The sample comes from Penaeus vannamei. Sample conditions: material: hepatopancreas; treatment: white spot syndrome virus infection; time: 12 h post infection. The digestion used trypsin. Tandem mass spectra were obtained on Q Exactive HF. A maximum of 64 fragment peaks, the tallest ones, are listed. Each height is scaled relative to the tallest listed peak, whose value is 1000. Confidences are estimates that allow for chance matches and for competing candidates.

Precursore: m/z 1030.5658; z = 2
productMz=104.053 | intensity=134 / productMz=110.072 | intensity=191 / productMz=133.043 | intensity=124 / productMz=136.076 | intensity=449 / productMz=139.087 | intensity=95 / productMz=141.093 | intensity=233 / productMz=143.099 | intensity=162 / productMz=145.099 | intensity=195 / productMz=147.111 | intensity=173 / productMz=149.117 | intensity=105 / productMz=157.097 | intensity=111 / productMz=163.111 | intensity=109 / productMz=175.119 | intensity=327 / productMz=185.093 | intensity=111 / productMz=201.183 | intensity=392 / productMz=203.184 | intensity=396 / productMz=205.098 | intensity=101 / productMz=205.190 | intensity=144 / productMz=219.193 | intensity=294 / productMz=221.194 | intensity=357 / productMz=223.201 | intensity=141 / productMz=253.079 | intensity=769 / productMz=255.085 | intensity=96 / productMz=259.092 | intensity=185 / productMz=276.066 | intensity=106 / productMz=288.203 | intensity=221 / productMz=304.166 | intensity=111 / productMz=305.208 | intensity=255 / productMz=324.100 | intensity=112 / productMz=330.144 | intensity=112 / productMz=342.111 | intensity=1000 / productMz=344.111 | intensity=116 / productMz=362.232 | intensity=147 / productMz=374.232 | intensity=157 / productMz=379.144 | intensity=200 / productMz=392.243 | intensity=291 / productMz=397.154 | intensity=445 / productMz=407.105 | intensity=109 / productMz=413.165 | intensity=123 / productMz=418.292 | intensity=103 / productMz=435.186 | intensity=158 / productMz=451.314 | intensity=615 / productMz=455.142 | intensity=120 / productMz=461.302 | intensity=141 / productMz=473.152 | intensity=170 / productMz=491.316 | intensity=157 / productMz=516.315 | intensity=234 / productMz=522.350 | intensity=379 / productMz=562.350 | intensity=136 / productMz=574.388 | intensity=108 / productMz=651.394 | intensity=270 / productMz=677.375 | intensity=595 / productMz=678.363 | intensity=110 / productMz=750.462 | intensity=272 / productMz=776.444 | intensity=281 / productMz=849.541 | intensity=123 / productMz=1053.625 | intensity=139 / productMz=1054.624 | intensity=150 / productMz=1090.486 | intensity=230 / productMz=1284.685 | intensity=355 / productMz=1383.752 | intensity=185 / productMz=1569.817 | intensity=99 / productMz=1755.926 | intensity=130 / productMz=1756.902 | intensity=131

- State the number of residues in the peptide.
  16 residues in total.

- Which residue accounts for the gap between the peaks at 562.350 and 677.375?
  For a gap of 115.025, the match is aspartate (D), with residue mass 115.027.

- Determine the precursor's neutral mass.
  In daltons, 2059.117, from (m/z − 1.00728) × 2.

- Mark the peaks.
  175.119 is y1; 304.166 is y2; 516.315 is y4; 1284.685 is y11; 1383.752 is y12; 1569.817 is y14; 392.243 is b1; 491.316 is b2; 562.350 is b3; 677.375 is b4; 776.444 is b5

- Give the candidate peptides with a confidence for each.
  [iTRAQ8plex]-SVADVPELVSQDVLER (99%)

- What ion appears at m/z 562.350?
  The peak at m/z 562.350 comes from b3, that is, the first 3 residues (SVA), charge 1+.

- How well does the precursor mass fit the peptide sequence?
  The m/z should be 1030.5625 in theory, so the error is +3.2 ppm.

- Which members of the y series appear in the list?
  y1, y2, y4, y11, y12 and y14.